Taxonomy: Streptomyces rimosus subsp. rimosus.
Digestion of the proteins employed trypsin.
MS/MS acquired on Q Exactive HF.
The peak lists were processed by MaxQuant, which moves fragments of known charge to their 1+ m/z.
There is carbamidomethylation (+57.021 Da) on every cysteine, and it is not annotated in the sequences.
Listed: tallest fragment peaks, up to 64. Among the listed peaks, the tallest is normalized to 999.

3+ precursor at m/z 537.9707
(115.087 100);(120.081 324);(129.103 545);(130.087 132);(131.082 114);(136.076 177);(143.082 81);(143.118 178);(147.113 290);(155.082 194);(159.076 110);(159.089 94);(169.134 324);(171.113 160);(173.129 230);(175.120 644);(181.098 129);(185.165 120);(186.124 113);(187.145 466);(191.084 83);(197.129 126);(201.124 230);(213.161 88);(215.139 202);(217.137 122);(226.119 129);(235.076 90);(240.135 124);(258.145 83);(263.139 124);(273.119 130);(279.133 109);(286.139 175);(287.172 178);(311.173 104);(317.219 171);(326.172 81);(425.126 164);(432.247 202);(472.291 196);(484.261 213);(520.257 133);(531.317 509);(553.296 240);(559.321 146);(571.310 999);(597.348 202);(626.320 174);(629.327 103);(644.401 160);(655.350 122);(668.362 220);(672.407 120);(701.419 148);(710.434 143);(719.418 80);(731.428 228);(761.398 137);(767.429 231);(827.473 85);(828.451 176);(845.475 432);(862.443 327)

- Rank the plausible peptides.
  KAIEEPVNSIVDAVK
Confidence: 0.99
Lower-ranked matches: none found

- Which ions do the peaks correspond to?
  129.103 is y1-H2O | 130.087 is y1-NH3 | 147.113 is y1 | 286.139 is internal VDA | 311.173 is internal PVN | 317.219 is y3 | 326.172 is b6-NH3²⁺ | 432.247 is y4 | 531.317 is y5 | 553.296 is b5-H2O | 571.310 is b5 | 644.401 is y6 | 668.362 is b6 | 731.428 is y7 | 767.429 is b7 | 827.473 is y8-H2O | 828.451 is y8-NH3 | 845.475 is y8

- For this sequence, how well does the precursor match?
  Calc. m/z 537.9699, error +1.4 ppm.

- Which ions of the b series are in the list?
  b5, b6 and b7.